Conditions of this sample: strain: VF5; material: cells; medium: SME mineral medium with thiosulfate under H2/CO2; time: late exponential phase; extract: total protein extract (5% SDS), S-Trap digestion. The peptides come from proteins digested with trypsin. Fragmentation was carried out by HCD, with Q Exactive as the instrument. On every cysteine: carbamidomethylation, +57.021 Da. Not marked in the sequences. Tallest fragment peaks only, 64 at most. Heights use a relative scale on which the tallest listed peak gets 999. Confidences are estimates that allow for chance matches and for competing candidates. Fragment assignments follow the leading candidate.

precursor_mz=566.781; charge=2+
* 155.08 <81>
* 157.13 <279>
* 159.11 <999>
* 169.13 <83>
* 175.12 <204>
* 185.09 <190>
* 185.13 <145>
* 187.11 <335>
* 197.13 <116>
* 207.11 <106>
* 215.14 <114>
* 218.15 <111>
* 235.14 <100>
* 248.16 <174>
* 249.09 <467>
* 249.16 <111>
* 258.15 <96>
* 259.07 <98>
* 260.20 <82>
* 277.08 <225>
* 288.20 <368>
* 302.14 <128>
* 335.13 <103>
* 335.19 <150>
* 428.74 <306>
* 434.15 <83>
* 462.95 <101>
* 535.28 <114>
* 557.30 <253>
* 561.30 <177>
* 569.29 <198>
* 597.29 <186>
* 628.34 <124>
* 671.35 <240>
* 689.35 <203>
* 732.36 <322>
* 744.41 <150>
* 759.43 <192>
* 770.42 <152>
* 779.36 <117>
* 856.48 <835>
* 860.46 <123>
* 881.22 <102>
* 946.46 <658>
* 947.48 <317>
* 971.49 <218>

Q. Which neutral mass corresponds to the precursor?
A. Take the m/z, subtract 1.00728, multiply what remains by 2, and you get 1131.547 Da.

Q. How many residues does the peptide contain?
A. A total of 10 residues.

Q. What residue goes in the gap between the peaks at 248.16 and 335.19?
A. Peak-to-peak difference 87.03; matches serine (S), residue mass 87.03.

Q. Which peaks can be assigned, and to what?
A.
y2 +TK: 248.16
y3 +S: 335.19
y5 +AY: 569.29
y6 +Y: 732.36
y8 +DV: 946.46
b2 +SV: 187.11
b3 +D: 302.14
a2: 159.11

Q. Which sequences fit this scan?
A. SVDVYAYSTK [99%]

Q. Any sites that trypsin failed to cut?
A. There are none.

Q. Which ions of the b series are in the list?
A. b2 and b3.

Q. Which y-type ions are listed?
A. y2, y3, y5, y6 and y8.